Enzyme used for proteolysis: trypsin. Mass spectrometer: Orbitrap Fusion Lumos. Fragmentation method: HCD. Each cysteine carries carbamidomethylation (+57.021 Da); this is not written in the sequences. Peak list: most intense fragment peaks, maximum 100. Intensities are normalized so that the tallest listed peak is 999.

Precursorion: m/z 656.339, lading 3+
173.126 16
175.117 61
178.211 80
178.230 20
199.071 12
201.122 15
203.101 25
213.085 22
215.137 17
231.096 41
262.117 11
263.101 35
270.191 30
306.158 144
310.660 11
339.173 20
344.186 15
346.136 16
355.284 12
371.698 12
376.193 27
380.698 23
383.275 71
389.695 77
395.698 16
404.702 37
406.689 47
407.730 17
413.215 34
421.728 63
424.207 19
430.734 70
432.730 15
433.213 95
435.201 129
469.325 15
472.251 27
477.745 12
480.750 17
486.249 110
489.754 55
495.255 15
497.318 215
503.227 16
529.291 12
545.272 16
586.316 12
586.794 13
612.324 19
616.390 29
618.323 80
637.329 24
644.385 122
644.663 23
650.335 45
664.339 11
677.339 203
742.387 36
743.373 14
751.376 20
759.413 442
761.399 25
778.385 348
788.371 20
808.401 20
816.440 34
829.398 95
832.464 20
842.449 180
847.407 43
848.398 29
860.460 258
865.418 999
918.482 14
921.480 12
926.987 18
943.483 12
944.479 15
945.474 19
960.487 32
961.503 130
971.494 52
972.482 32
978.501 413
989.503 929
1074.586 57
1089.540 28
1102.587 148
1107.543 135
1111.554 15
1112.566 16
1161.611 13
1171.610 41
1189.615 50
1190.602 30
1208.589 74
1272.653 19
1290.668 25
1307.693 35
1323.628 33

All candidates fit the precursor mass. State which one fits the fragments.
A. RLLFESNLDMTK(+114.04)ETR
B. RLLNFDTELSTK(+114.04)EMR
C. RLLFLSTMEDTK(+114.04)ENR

It's B: RLLNFDTELSTK(+114.04)EMR. Matched b and y fragment ions: 6 for A, 26 for B and 5 for C.

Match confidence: 99%
Annotated peaks: internal-LS-CO (173.126); y1 (175.117); internal-LS (201.122); internal-TE-CO (203.101); internal-TE-H2O (213.085); internal-TE (231.096); internal-NF (262.117); internal-FD (263.101); b2 (270.191); y2 (306.158); y4²⁺ (339.173); a3 (355.284); b6-NH3²⁺ (371.698); b3 (383.275); y5²⁺ (389.695); b7-H2O²⁺ (421.728); y6-H2O²⁺ (424.207); b7²⁺ (430.734); y6²⁺ (433.213); y3 (435.201); a4 (469.325); y7-H2O²⁺ (480.750); b8-H2O²⁺ (486.249); y7²⁺ (489.754); b8²⁺ (495.255); b4 (497.318); internal-K(+114.04)EM (503.227); y8-H2O²⁺ (545.272); b10-NH3²⁺ (586.794); a5 (616.390); b11-NH3²⁺ (637.329); b5 (644.385); prec-H2O³⁺ (650.335); y4 (677.339); b6-NH3 (742.387); b6 (759.413); y5 (778.385); a7 (832.464); b7-H2O (842.449); y6-H2O (847.407); y6-NH3 (848.398); b7 (860.460); y6 (865.418); y7-H2O (960.487); a8 (961.503); b8-H2O (971.494); b8-NH3 (972.482); y7 (978.501); b8 (989.503); a9 (1074.586); y8-H2O (1089.540); b9 (1102.587); y8 (1107.543); b10-H2O (1171.610); b10 (1189.615); y9 (1208.589); b11-H2O (1272.653); b11 (1290.668); y10 (1323.628)